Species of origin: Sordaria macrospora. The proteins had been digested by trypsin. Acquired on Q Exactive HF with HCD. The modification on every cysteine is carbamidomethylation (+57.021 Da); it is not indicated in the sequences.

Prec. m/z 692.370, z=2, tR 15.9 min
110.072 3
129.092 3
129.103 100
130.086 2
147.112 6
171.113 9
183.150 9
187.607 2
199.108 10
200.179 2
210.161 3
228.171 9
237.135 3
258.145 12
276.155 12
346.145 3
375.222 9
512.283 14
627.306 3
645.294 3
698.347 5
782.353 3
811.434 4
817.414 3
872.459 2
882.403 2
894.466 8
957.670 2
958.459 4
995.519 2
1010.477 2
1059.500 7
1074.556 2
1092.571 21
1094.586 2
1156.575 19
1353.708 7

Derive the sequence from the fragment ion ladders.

The precursor is at m/z 692.370, its charge is 2+, and its neutral mass is 1382.725 Da.

y series, read from the C-terminus, beginning at water plus a proton (19.018):
y1 147.112: +128.094 = K
y2 276.155: +129.043 = E
y3 375.222: +99.067 = V
y4 512.283: +137.061 = H
y5 627.306: +115.023 = D
y6 698.347: +71.041 = A
y7 811.434: +113.087 = L/I
y8 958.459: +147.025 = M(+15.99)
y9 1059.500: +101.041 = T
From the last y ion to the intact peptide (MH+): 324.23 = a gap, not read here

b series, read from the N-terminus, beginning at a proton (1.007):
b2 228.171: +227.164 = perhaps K + V (order unknown)
b? 872.459: +644.288 = a gap, not read here

Between the cleavages of b 228.171 and y 1059.500, by the precursor mass: 97.07 = P

Together the steps give [227.164 Da]PTM[+15.9949]LADHVEK, with each open stretch written as its mass. Read L as L or I.

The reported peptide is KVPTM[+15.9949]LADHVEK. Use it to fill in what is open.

227.164: KV, 227.163 by calculation
Peptide mass: 1382.723 Da (calculated).

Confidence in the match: 0.99
Identified fragments: 129.103 is y1-H2O, 1092.571 is y10-CH4SO, 1156.575 is y10, 512.283 is y4, 258.145 is y2-H2O, 276.155 is y2, 228.171 is b2, 375.222 is y3, 894.466 is y8-CH4SO, 1059.500 is y9, 147.112 is y1, 698.347 is y6, 811.434 is y7, 958.459 is y8, 645.294 is int PTM[+15.9949]LAD, 627.306 is y5, 110.072 is immonium H, 210.161 is b2-H2O, 346.145 is int PTM[+15.9949], 130.086 is y1-NH3, 995.519 is y9-CH4SO, 872.459 is b8, 200.179 is a2